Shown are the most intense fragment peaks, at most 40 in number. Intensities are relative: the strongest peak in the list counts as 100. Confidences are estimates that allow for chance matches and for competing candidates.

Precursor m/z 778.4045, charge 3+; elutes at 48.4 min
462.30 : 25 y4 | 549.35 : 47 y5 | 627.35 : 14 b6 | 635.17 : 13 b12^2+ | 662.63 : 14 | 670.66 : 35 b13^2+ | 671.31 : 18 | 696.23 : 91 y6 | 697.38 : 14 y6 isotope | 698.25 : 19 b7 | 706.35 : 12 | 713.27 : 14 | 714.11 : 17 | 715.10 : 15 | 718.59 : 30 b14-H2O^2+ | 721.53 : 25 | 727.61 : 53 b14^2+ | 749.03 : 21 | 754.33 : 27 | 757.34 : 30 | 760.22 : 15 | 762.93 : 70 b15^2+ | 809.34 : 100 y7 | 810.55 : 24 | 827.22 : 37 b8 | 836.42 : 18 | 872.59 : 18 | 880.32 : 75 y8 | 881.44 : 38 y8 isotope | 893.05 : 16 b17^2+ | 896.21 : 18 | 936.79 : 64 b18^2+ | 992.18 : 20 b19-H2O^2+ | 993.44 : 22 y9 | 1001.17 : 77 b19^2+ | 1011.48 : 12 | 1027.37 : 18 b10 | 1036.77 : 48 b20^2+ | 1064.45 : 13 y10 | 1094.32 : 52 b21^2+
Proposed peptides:
1. LGKNDVAESLIEAIALM(ox)SEADK (99%)
Modifications: oxidation on M17; Monoisotopic mass: 2332.1832 Da; Error: +3.6 ppm; Backbone bonds with an ion: 14 of 21; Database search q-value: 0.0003; Measured neutral mass: 2332.192 Da; Order taken from the database: L1-V6, S9-L10, I11-E12

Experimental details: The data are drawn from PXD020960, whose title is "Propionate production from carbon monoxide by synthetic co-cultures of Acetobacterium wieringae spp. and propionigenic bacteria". Species in the dataset: Acetobacterium wieringae and Anaerotignum neopropionicum DSM 3847. Sample conditions: strain: Acetobacterium wieringae strain JM + Anaerotignum neopropionicum DSM 3847; material: cell pellet; treatment: carbon monoxide with 20 mM acetate; medium: basal medium with 1 mM formate, 0.1 g/L yeast extract, 20 mM acetate, CO/N2/CO2 (50:30:20) headspace; time: day 4; extract: SDS lysate, in-gel trypsin digest; fraction: gel slice 1. Protein cleavage by trypsin. Spectra were acquired by CID fragmentation; the instrument was LTQ Orbitrap. Fragment tolerance: 0.5 m/z.